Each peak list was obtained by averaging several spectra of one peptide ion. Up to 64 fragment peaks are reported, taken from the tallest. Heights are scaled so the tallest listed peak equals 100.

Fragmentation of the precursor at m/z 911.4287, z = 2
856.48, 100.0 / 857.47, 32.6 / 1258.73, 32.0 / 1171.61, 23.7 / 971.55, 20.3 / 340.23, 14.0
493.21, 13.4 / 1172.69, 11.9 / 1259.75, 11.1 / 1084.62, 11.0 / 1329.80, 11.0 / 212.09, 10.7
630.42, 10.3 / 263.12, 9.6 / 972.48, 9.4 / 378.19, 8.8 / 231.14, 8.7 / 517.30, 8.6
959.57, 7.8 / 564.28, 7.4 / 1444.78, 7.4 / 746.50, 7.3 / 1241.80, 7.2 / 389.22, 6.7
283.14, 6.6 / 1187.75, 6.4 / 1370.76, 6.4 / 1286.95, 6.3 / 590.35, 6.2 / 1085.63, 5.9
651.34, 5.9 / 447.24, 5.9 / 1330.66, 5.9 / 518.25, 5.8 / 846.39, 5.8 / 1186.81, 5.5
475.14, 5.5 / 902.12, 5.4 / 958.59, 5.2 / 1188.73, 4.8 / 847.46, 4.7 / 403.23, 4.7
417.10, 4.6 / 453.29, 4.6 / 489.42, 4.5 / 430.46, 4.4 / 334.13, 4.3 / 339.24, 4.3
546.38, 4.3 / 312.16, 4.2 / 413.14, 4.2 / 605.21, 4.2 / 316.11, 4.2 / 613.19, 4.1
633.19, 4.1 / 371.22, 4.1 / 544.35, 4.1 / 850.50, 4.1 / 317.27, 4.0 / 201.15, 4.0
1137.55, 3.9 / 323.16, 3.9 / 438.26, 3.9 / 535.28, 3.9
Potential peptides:
1. DDFDASSLDPELQTLR, very strong
Calculated monoisotopic mass: 1820.8428 Da
Protein's organism: Escherichia coli
Marked peaks:
856.48, 100.0 = y7 / 857.47, 32.6 = y7 isotope / 1258.73, 32.0 = y11 / 1171.61, 23.7 = y10 / 971.55, 20.3 = y8 / 340.23, 14.0 = ?
493.21, 13.4 = b4 / 1172.69, 11.9 = y10 isotope / 1259.75, 11.1 = y11 isotope / 1084.62, 11.0 = y9 / 1329.80, 11.0 = y12 / 212.09, 10.7 = ?
630.42, 10.3 = y5 / 263.12, 9.6 = ? / 972.48, 9.4 = y8 isotope / 378.19, 8.8 = b3 / 231.14, 8.7 = b2 / 517.30, 8.6 = y4
959.57, 7.8 = ? / 564.28, 7.4 = b5 / 1444.78, 7.4 = y13 / 746.50, 7.3 = ? / 1241.80, 7.2 = ? / 389.22, 6.7 = y3
283.14, 6.6 = ? / 1187.75, 6.4 = ? / 1370.76, 6.4 = ? / 1286.95, 6.3 = ? / 590.35, 6.2 = ? / 1085.63, 5.9 = y9 isotope
651.34, 5.9 = b6 / 447.24, 5.9 = ? / 1330.66, 5.9 = y12 isotope / 518.25, 5.8 = ? / 846.39, 5.8 = ? / 1186.81, 5.5 = ?
475.14, 5.5 = b4-18 / 902.12, 5.4 = ? / 958.59, 5.2 = ? / 1188.73, 4.8 = ? / 847.46, 4.7 = ? / 403.23, 4.7 = ?
417.10, 4.6 = ? / 453.29, 4.6 = ? / 489.42, 4.5 = ? / 430.46, 4.4 = ? / 334.13, 4.3 = ? / 339.24, 4.3 = ?
546.38, 4.3 = ? / 312.16, 4.2 = ? / 413.14, 4.2 = ? / 605.21, 4.2 = ? / 316.11, 4.2 = ? / 613.19, 4.1 = ?
633.19, 4.1 = b6-18 / 371.22, 4.1 = y3-18 / 544.35, 4.1 = ? / 850.50, 4.1 = ? / 317.27, 4.0 = ? / 201.15, 4.0 = ?
1137.55, 3.9 = ? / 323.16, 3.9 = ? / 438.26, 3.9 = ? / 535.28, 3.9 = ?

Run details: Sampled organism(s): Escherichia coli. The data were collected using HCD fragmentation. Low-resolution MS/MS; allow 0.5 m/z on fragment masses.